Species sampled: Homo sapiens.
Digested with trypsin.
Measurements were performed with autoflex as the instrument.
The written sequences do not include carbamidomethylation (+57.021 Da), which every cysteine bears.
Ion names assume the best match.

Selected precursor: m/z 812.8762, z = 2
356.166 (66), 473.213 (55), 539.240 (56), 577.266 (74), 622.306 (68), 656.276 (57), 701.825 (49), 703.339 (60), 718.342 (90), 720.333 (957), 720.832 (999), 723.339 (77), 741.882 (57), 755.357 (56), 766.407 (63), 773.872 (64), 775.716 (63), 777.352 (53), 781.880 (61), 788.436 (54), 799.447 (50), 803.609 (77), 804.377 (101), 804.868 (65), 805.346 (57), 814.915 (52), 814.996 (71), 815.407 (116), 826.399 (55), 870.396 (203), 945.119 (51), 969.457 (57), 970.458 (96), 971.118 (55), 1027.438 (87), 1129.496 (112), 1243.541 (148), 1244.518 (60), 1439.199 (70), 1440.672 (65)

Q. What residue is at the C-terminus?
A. Lysine (K)

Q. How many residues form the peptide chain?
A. It contains 14 residues.

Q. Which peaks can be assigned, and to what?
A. 720.832 = y_12^2 M+1; 720.333 = y_12^2; 870.396 = y_7; 1243.541 = y_10; 1129.496 = y_9; 804.377 = precursor-17^2; 723.339 = y_6; 969.457 = y_8; 656.276 = b_6; 755.357 = b_7; 473.213 = internal VNCV; 777.352 = y_13^2

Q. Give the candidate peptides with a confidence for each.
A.
1) ANPVNCVFFDEANK (99%)

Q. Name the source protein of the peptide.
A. Regulator of MON1-CCZ1 complex (RMC1, Q96DM3), residues 20 to 33.

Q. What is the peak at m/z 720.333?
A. m/z 720.333 = y_12^2; the last 12 residues (PVNCVFFDEANK), charge 2+.

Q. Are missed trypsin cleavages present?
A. None.